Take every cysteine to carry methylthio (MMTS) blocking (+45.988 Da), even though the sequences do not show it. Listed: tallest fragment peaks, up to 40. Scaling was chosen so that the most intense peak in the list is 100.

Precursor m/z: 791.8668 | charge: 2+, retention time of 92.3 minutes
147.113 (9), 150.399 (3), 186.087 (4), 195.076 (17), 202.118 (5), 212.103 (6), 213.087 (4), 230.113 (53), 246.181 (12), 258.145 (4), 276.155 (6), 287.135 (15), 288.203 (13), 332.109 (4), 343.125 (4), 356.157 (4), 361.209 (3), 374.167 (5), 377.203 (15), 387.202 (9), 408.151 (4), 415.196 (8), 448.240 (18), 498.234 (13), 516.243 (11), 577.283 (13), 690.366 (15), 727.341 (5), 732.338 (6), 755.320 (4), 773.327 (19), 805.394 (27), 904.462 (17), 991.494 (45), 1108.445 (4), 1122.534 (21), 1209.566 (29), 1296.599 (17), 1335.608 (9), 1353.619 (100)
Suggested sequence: TQGSSMSVDLESDVK
Match probability: 0.99
Theoretical neutral mass: 1581.7192 Da; Precursor error: -0.1 ppm; Bond coverage: 13 of 14; Protein: DNA topoisomerase 2-alpha (Top2a, Q8CCE5); Protein positions: 868-882; Protein's organism: Mus musculus; Precursor neutral mass: 1581.719 Da
Explained peaks: 147.113 is y1+; 186.087 is internal-QG; 202.118 is a2+; 212.103 is b2-H2O+; 213.087 is b2-NH3+; 230.113 is b2+; 246.181 is y2+; 287.135 is b3+; 332.109 is internal-ESD; 356.157 is b4-H2O+; 361.209 is y3+; 374.167 is b4+; 448.240 is y4+; 577.283 is y5+; 690.366 is y6+; 732.338 is y14-H2O++; 805.394 is y7+; 904.462 is y8+; 991.494 is y9+; 1122.534 is y10+; 1209.566 is y11+; 1296.599 is y12+; 1335.608 is y13-H2O+; 1353.619 is y13+

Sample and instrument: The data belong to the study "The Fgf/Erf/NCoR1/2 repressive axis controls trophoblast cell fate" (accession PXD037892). Species sampled: Mus musculus. Sample conditions: strain: TSGFP trophoblast stem cell line; material: trophoblast stem cells; genotype: Tbl1x-3xFlag overexpression; treatment: PD0325901; dose: 3 µM; extract: anti-FLAG co-immunoprecipitation of nuclear extract, on-bead digest; method: Orbitrap Fusion Lumos. Proteolysis: trypsin. The method of fragmentation was HCD.